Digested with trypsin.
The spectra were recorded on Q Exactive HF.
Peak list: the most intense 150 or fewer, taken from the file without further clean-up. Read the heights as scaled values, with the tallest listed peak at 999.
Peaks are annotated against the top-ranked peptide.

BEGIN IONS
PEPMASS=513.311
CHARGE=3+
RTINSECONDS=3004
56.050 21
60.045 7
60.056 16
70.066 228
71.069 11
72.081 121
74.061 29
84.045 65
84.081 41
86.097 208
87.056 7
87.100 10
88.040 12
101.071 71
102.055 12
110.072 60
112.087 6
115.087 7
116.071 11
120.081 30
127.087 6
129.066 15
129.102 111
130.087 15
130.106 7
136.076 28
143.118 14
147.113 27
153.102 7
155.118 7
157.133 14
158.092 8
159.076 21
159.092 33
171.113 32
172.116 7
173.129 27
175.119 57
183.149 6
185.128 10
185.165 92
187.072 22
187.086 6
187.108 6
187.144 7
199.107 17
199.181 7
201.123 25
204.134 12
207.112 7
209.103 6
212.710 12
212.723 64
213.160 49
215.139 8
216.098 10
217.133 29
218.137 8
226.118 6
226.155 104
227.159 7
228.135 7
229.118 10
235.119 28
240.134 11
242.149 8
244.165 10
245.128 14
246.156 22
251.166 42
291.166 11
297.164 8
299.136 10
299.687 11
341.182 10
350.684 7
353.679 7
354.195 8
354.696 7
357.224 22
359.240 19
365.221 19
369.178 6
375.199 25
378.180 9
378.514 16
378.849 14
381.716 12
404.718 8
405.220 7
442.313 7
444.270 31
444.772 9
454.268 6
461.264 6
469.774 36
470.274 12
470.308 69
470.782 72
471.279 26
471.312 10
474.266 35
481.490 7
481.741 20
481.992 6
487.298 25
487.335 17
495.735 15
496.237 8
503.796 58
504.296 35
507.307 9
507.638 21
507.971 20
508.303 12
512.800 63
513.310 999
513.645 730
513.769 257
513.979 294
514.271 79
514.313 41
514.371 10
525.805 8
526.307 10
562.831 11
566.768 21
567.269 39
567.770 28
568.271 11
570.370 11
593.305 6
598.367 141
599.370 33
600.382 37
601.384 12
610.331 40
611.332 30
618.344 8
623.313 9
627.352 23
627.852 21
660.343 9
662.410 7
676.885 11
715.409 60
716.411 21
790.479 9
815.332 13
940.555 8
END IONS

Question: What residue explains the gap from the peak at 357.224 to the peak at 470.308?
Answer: The difference is 113.084, which corresponds to leucine or isoleucine (L/I), residue mass 113.084.

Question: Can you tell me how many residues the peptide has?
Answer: A total of 13 residues.

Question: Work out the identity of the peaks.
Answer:
imm(P): 70.066
imm(P) isotope: 71.069
imm(V): 72.081
imm(T): 74.061
imm(Q-NH3): 84.045
imm(K-NH3): 84.081
imm(L/I): 86.097
imm(L/I) isotope: 87.100
imm(D): 88.040
imm(Q): 101.071
imm(R-NH3): 112.087
b2-NH3(2+): 120.081
int. LA-CO: 157.133
y1-NH3: 158.092
int. VT-CO: 173.129
y1: 175.119
int. LA: 185.128
int. TI-CO: 187.144
int. VT: 201.123
int. TI: 215.139
int. QP: 226.118
int. PK: 226.155
int. PK isotope: 227.159
int. DL: 229.118
int. IQ: 242.149
y2: 246.156
b5(2+): 299.687
int. PKD: 341.182
b3: 357.224
y3: 359.240
a4: 442.313
int. PKDL: 454.268
b8-NH3(2+): 461.264
b8(2+): 469.774
b8(2+) isotope: 470.274
b4: 470.308
y8(2+): 470.782
y8(2+) isotope: 471.279
b4 isotope: 471.312
y4: 487.298
p-H2O(3+): 507.307
p-NH3(3+): 507.638
p-NH3(3+) isotope: 507.971
p-NH3(3+) 2nd isotope: 508.303
p(3+): 513.310
p(3+) isotope: 513.645
p(3+) 2nd isotope: 513.979
p(3+) 3rd isotope: 514.313
y9-H2O(2+): 525.805
a5: 570.370
b5: 598.367
b5 isotope: 599.370
y5: 600.382
y5 isotope: 601.384
y6: 715.409
y6 isotope: 716.411
y8: 940.555

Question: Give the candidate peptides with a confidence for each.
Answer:
#1 RVTIQPKDLQLAR (confidence 0.99)